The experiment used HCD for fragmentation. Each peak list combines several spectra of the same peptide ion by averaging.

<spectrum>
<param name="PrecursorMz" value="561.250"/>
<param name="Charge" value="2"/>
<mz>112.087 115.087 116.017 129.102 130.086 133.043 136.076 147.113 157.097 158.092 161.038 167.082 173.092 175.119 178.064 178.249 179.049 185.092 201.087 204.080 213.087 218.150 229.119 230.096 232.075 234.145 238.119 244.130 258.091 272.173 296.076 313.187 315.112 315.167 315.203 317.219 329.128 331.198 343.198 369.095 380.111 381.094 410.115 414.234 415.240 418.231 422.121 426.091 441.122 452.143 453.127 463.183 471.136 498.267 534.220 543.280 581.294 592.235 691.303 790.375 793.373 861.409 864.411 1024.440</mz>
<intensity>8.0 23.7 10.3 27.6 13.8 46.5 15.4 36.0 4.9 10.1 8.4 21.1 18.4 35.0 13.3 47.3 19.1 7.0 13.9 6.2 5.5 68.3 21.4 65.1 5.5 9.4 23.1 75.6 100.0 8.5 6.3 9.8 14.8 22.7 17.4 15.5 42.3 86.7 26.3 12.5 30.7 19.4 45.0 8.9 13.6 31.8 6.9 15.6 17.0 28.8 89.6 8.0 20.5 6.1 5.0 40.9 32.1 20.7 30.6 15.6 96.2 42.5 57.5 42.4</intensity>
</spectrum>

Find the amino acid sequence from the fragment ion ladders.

Precursor m/z 561.250 at 2+ works out to 1120.485 Da neutral mass.

Reading from the C-terminal end, the y series starts at water plus a proton (19.018):
y1 147.113: +128.095 = K
y2 234.145: +87.032 = S
y3 331.198: +97.053 = P
y4 418.231: +87.033 = S
y5 581.294: +163.063 = Y
y7 793.373: +212.079 = tentatively D + P, order unknown
y8 864.411: +71.038 = A
y 1024.440: +160.029 = tentatively C + G, order unknown
Whole peptide (MH+) minus the last y ion: 97.05 = P

b-ion ladder, read starting at the N-terminus, from a single proton (1.007):
b2 258.091: +257.084 = tentatively E + Q, order unknown
b3 329.128: +71.037 = A

Partial sequence: P<gap 160.029>A<gap 212.079>YSPSK.

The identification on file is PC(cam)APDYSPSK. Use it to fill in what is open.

- C(cam): calculated 160.031, observed 160.029
- PD: calculated 212.080, observed 212.079
Whole peptide: calculated 1120.486 Da, measured 1120.485.

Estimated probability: 99%
Interpreted peaks:
y1	147.113
y2	234.145
y3	331.198
y4	418.231
y5	581.294
y7	793.373
y8	864.411
y9	1024.440
b2	258.091
b3	329.128
y1-H2O	129.102
y1-NH3	130.086
y3-H2O	313.187
a2	230.096
internal PDYS	463.183
C(cam) immonium	133.043
Y immonium	136.076